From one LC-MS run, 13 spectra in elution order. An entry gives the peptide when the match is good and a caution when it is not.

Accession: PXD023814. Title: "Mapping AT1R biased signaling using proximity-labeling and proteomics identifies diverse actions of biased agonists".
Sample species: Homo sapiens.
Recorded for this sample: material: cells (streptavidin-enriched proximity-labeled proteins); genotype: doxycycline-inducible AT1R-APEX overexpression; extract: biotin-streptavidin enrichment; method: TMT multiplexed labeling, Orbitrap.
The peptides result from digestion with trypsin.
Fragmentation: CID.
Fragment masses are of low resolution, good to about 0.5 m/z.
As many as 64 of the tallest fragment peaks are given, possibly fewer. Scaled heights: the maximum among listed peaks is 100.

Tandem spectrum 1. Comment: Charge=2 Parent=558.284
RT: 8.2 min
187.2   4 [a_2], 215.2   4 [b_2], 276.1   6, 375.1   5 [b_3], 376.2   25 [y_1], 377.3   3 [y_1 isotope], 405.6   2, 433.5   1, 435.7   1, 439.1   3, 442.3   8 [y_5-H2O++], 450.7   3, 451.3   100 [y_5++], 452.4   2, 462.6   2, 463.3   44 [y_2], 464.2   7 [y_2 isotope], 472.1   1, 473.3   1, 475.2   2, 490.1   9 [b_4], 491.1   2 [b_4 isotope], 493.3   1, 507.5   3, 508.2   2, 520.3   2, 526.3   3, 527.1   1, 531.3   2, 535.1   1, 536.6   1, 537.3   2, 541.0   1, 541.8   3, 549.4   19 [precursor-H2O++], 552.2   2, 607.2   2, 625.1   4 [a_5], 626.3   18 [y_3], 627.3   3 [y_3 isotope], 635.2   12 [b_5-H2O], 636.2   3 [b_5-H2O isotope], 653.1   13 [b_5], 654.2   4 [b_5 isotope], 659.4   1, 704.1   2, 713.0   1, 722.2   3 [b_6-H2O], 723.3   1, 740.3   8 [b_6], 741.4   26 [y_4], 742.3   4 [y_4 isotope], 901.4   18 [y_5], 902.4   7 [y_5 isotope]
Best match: TLC(cam)DYSK(tmt)
Confidence: 0.99
Also possible: none close
Explained intensity: 87% | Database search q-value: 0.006 | From protein: Protein arginine N-methyltransferase 5 (PRMT5, O14744) | Protein's organism: Homo sapiens

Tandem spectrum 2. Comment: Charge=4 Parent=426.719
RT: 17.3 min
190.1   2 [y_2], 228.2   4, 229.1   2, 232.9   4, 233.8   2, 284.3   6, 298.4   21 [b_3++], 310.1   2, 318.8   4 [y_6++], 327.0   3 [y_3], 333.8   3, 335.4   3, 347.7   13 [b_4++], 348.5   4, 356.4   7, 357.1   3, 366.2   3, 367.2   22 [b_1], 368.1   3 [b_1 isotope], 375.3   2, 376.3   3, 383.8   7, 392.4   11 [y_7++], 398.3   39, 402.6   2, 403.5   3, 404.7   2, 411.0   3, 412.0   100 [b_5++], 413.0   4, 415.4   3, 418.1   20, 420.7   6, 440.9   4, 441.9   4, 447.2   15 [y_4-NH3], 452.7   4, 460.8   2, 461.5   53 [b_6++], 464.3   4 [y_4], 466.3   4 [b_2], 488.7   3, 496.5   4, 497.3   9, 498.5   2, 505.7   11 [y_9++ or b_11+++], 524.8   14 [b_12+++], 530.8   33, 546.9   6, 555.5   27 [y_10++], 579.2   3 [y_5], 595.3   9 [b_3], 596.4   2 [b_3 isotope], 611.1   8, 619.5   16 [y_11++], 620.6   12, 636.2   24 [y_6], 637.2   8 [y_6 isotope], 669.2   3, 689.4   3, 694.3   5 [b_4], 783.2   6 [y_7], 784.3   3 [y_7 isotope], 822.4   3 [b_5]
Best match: (tmt)-HVEVQVFGDHHGN
Confidence: 0.99
Also possible: none close
Explained intensity: 62% | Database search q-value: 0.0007 | From protein: Methylcrotonoyl-CoA carboxylase subunit alpha, mitochondrial (MCCC1, Q96RQ3) | Protein's organism: Homo sapiens | Specificity: one end was not made by the enzyme

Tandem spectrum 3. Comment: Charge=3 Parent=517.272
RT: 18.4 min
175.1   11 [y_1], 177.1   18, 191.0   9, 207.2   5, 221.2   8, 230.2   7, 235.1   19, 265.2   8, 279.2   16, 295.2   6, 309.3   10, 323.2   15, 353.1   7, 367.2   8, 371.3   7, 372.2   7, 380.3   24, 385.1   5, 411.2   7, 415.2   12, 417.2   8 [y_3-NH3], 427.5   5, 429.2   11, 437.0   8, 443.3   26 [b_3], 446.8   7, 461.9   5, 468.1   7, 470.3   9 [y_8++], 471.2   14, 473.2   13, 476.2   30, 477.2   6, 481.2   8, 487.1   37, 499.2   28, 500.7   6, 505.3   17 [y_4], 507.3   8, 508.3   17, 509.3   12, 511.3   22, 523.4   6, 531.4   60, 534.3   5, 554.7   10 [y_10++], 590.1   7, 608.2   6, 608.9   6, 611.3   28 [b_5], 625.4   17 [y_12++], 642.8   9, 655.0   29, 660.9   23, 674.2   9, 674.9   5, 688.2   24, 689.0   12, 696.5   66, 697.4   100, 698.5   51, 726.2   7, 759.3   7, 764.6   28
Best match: (tmt)-AAAPAPVSEAVC(cam)R + a sodium ion in place of a proton (+21.982 Da) (site open)
Confidence: 0.40
Also possible: none close

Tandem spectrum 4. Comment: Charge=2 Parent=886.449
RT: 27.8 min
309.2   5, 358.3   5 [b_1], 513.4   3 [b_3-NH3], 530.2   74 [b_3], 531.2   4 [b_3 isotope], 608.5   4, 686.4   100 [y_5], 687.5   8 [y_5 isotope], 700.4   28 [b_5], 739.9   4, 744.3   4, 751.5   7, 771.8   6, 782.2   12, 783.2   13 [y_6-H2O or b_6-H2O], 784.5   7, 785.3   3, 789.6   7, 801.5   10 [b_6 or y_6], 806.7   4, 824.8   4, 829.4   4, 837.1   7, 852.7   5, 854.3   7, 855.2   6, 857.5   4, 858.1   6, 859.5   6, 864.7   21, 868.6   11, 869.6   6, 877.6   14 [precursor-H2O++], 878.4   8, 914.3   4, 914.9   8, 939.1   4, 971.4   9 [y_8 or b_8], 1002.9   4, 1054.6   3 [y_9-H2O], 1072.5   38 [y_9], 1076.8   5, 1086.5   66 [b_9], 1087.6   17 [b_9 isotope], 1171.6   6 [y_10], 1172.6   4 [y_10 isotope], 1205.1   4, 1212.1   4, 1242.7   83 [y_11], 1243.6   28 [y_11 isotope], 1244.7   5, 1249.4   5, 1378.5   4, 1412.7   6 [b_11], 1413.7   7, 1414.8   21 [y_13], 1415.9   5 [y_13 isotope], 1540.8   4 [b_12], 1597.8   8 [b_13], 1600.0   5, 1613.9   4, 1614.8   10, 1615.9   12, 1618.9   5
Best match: (tmt)-QGN(deam)AVTLGDYYQGR
Confidence: 0.98
Also possible: none close
Explained intensity: 69% | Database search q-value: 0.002 | From protein: Lipolysis-stimulated lipoprotein receptor (LSR, Q86X29) | Protein's organism: Homo sapiens

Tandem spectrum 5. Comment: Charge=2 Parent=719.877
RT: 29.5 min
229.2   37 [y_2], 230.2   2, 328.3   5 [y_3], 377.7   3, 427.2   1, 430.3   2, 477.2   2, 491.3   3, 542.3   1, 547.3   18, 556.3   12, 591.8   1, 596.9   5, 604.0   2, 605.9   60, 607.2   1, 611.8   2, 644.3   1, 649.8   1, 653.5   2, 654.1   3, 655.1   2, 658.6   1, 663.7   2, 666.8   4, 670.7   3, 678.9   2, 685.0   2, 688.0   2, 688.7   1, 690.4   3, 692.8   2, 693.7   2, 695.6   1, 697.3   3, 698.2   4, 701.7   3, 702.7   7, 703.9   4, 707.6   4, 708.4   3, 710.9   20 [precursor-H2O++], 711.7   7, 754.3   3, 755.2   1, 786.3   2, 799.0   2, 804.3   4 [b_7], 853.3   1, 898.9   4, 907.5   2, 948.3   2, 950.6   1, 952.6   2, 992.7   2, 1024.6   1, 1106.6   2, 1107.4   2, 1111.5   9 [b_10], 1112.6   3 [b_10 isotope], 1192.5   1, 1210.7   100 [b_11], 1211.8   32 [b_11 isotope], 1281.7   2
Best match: (tmt)-SSSAGGQGSYVPL
Confidence: 0.60
Also possible: none close

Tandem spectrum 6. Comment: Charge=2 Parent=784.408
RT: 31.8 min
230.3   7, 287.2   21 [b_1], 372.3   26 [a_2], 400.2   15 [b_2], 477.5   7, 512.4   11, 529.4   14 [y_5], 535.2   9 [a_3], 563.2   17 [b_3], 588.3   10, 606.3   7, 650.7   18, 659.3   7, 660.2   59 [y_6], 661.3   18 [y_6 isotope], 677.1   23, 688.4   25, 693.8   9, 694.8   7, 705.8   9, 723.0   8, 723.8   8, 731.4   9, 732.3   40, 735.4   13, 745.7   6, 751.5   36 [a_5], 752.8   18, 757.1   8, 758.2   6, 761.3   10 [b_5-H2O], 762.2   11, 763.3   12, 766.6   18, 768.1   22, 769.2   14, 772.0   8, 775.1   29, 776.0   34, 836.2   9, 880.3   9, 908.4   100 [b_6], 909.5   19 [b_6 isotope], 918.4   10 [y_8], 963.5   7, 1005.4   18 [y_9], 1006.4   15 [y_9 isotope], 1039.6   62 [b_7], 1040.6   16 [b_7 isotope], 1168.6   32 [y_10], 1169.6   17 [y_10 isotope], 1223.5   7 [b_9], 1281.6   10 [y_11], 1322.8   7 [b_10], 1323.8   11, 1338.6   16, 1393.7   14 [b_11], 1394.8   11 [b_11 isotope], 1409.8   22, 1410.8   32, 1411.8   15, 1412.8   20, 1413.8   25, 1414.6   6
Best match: (tmt)-GIYSEEMPSVAR
Confidence: 0.99
Also possible: none close
Explained intensity: 49% | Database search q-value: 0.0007 | From protein: UPF0606 protein KIAA1549 (KIAA1549, Q9HCM3) | Protein's organism: Homo sapiens

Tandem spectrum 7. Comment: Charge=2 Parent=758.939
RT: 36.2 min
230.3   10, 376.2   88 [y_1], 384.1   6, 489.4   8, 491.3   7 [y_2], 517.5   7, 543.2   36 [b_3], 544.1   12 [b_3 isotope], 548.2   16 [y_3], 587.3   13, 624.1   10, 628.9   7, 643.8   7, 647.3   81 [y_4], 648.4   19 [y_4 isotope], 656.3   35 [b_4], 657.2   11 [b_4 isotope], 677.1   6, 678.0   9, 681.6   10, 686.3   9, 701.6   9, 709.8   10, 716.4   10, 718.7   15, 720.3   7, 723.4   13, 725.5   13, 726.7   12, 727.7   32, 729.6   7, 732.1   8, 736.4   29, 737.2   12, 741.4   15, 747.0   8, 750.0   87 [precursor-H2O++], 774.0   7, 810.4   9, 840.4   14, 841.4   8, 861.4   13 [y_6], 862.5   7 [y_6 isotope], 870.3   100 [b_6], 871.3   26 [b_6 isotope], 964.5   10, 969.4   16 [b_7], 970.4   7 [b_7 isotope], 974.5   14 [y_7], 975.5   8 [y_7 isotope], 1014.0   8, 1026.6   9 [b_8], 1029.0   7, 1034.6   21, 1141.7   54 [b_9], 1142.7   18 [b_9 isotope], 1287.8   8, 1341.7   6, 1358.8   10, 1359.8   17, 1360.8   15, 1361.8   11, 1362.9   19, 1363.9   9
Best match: (tmt)-PSEIVDVGDK(tmt)
Confidence: 0.99
Also possible: none close
Explained intensity: 58% | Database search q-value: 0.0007 | From protein: Zinc finger CCHC domain-containing protein 17 (ZCCHC17, Q9NP64) | Protein's organism: Homo sapiens

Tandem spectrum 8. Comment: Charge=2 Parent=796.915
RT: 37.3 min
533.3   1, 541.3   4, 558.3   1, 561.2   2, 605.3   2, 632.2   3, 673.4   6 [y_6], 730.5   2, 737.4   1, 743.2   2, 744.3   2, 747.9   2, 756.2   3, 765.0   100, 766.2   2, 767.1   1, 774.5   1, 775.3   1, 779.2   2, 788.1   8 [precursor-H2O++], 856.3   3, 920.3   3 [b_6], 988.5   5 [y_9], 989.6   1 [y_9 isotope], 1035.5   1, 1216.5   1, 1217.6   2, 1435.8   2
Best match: (tmt)-M(ox)LDAEDIVNTAR
Confidence: 0.80
Also possible: none close

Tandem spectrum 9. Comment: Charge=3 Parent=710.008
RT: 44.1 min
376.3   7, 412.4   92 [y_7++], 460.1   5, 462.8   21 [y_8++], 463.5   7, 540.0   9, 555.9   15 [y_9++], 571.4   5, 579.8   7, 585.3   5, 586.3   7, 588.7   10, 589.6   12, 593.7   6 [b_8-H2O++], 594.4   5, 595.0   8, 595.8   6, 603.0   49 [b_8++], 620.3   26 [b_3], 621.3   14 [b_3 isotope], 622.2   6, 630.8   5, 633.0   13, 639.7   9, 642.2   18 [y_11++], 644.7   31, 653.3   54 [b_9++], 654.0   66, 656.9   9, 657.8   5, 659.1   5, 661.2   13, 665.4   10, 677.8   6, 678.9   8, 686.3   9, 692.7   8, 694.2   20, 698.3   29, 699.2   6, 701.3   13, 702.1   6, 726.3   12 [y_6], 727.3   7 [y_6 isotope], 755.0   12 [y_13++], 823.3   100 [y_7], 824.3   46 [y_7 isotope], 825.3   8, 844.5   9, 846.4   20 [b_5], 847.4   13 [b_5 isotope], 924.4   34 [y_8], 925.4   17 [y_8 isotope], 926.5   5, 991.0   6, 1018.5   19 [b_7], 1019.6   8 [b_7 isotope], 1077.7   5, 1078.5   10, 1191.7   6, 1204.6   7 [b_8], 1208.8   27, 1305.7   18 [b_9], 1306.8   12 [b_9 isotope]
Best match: (tmt)-LNYPEN(deam)GWTPGEDSYR
Confidence: 0.70
Also possible: none close

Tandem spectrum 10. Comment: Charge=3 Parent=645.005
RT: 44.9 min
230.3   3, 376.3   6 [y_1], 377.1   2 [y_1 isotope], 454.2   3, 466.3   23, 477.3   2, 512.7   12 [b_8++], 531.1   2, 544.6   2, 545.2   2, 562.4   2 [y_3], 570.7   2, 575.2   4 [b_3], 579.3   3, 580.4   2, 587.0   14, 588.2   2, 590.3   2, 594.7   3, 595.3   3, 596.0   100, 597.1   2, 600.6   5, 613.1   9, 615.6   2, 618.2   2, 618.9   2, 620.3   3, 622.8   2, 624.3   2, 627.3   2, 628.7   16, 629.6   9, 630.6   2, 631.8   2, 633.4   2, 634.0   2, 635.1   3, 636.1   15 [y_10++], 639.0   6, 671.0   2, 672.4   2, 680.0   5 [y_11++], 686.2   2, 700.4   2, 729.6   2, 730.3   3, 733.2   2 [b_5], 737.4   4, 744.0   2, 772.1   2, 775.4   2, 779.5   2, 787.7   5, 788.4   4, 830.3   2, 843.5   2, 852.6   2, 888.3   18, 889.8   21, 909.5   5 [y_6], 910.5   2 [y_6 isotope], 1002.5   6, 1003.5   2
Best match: (tmt)-ESESAPGDFSLSVK(tmt) and a sodium ion in place of a proton (+21.982 Da), position not fixed by the fragments
Confidence: 0.40
Also possible: none close

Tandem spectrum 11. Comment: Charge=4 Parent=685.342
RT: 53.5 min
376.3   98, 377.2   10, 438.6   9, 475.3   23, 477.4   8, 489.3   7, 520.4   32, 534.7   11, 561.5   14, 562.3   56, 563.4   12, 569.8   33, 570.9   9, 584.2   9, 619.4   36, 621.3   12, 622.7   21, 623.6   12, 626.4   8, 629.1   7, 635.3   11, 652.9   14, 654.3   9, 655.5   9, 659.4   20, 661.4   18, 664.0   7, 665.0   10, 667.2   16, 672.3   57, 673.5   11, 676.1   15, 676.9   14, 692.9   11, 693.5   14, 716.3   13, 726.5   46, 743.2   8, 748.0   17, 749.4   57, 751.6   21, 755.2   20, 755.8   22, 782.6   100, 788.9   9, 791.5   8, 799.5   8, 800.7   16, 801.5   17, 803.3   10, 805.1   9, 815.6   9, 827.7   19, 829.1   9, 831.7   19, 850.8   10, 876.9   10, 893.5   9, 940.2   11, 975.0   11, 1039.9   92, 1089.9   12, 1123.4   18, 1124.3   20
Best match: no confident match

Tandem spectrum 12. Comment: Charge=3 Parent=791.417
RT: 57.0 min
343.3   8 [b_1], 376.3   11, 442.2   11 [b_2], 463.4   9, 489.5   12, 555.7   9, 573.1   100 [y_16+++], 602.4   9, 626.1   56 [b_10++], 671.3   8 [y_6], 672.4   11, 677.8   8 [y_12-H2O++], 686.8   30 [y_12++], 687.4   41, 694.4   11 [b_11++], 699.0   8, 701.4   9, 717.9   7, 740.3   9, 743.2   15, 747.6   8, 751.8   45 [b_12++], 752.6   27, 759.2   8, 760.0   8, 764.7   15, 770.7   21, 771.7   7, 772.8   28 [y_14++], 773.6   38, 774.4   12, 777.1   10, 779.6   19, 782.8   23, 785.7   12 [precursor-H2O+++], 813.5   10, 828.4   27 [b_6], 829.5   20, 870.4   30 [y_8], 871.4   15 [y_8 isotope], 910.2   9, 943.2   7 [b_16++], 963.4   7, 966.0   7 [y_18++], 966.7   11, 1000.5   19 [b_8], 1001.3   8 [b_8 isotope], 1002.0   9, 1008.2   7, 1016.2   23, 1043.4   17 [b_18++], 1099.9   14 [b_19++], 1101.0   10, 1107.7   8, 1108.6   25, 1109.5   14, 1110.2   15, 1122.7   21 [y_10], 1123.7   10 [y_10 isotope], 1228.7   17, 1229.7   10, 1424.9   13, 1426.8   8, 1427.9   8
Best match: (tmt)-IVITGDGDIDHDQALAQAIR with a sodium ion in place of a proton (+21.982 Da) (unlocalised)
Confidence: 0.90
Also possible: none close
From protein: Band 4.1-like protein 2 (EPB41L2, O43491) | Protein's organism: Homo sapiens

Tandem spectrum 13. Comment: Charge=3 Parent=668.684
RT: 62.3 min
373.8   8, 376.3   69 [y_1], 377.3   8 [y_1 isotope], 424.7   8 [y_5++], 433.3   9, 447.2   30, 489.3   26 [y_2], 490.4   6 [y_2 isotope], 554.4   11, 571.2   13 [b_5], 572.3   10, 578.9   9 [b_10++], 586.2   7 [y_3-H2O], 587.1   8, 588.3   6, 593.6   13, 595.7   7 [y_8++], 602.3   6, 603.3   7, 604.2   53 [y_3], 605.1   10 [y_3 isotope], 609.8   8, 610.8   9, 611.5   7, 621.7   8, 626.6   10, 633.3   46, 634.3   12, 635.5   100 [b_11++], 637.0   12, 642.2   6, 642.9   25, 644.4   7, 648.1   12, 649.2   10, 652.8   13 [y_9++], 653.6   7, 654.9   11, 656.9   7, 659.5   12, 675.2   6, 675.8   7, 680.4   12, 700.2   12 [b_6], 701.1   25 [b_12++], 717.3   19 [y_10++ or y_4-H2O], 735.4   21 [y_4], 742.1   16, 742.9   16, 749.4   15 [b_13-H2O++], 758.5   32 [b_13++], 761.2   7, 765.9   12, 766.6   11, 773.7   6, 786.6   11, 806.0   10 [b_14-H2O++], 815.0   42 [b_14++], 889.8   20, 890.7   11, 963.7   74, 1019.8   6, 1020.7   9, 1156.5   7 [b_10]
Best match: SNQQLENDLNLMDIK(tmt)
Confidence: 0.99
Also possible: none close
Explained intensity: 49% | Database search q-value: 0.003 | From protein: Ras GTPase-activating-like protein IQGAP1 (IQGAP1, P46940) | Protein's organism: Homo sapiens